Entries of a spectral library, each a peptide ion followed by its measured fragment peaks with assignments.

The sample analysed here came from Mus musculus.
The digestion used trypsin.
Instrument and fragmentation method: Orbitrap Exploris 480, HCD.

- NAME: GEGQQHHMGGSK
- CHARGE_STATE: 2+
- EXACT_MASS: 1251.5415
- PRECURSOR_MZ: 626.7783
130.086   8 <y(1)-NH3>
141.066   6
147.113   12 <y(1)>
159.077   12 <a(2)>
175.119   5
186.088   4 <internal GQ>
187.072   16 <b(2)>
199.291   4
228.340   6
234.144   7 <y(2)>
244.093   4 <b(3)>
261.117   6
282.052   5
291.167   7 <y(3)>
303.214   10
348.189   20 <y(4)>
372.152   6 <b(4)>
418.177   15
432.204   5 <y(8)-H2O^2>
438.235   8
479.228   27 <y(5)>
480.257   35
481.241   7
496.226   4 <y(9)-H2O^2>
496.721   9 <y(9)-NH3^2>
498.266   100
510.212   5 <b(10)^2>
512.291   5
516.222   7
524.215   19
524.727   14
531.214   6
533.746   52 <y(10)^2>
544.720   5 <b(11)-H2O^2>
553.719   6 <b(11)^2>
562.730   13
584.346   6
587.265   8
589.254   4 <y(11)-H2O^2>
598.270   12 <y(11)^2>
608.351   14
608.769   4
609.256   13
609.341   20
616.286   33 <y(6)>
617.773   23 <prec-H2O^2>
618.268   28 <prec-NH3^2>
637.271   14 <b(6)>
667.634   4
729.304   4
735.329   6 <y(7)-H2O>
746.332   12 <a(7)>
753.346   38 <y(7)>
757.306   4 <b(7)-NH3>
774.333   15 <b(7)>
864.373   11 <y(8)-NH3>
881.399   15 <y(8)>
905.375   9 <b(8)>
962.394   6 <b(9)>
1019.410   5 <b(10)>
1049.466   4 <y(10)-NH3>
1066.488   11 <y(10)>
1088.403   4
1106.447   5 <b(11)>
Posterior probability: 99%